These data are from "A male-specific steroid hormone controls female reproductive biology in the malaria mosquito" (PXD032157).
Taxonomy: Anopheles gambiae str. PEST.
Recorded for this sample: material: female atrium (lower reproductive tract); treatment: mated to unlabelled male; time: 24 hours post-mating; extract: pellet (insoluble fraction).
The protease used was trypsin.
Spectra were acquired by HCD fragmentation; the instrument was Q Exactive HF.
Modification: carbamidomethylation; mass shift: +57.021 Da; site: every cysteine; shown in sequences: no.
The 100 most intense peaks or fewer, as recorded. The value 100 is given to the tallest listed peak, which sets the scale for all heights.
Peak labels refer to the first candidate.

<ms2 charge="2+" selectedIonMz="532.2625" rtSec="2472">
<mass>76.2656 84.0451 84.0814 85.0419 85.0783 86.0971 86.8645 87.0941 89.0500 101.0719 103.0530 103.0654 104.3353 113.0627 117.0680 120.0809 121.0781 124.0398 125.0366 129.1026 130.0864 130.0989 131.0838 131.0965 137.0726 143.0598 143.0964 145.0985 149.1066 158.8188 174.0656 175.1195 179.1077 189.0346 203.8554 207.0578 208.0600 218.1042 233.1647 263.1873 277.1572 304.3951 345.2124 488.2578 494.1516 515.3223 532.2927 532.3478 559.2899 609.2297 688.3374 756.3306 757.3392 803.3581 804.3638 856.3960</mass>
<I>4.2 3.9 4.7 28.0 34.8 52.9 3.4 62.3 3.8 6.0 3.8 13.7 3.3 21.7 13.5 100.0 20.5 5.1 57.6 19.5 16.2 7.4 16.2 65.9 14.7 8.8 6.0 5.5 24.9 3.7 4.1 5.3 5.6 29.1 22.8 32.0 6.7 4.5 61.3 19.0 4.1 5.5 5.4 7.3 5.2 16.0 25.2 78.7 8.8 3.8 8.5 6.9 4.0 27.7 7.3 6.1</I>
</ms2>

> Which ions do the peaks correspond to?
m/z 120.0809: Imm-F
m/z 233.1647: a2
m/z 86.0971: Imm-L/I
m/z 803.3581: y7
m/z 559.2899: y5
m/z 688.3374: y6
m/z 488.2578: y4
m/z 804.3638: y7 isotope
m/z 101.0719: Imm-Q
m/z 175.1195: y1
m/z 84.0451: Imm-E-H2O

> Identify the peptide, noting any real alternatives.
1. FLDEAQANR (confidence 98%)